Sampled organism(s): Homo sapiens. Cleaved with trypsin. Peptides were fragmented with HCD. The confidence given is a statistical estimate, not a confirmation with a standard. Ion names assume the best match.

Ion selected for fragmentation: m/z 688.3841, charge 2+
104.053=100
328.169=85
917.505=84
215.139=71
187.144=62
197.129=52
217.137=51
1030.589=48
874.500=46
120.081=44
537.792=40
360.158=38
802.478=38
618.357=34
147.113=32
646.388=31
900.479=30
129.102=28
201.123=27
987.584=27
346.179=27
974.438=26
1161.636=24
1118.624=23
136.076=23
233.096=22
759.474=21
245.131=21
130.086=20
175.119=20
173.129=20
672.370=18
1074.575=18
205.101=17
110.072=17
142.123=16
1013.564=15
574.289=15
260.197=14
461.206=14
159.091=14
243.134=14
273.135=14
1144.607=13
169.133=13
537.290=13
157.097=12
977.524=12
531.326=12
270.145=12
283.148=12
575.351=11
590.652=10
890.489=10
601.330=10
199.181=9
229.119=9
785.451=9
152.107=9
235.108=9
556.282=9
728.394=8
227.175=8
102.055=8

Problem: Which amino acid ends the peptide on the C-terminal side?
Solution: Lysine (K).

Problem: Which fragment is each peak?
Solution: y1 at 147.113 | y2 at 260.197 | y4 at 531.326 | y5 at 618.357 | y7 at 802.478 | y8 at 917.505 | y9 at 1030.589 | y10 at 1161.636 | b2 at 215.139 | b3 at 346.179 | b5 at 574.289 | y1-18 at 129.102 | y1-17 at 130.086 | y5-17 at 601.330 | y6-17 at 672.370 | y7-17 at 785.451 | y8-17 at 900.479 | y9-17 at 1013.564 | y10-17 at 1144.607 | b2-18 at 197.129 | b3-18 at 328.169 | b5-18 at 556.282 | a2 at 187.144 | int(LD-28) at 201.123 | int(TM-28) at 205.101 | int(ML-28) at 217.137 | int(LD) at 229.119 | int(TM) at 233.096 | int(ML) at 245.131 | int(MLD) at 360.158 | int(TMLD) at 461.206 | Imm-M at 104.053

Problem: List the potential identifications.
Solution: LTMLDIASN(deam)RIK
Est. probability: 99%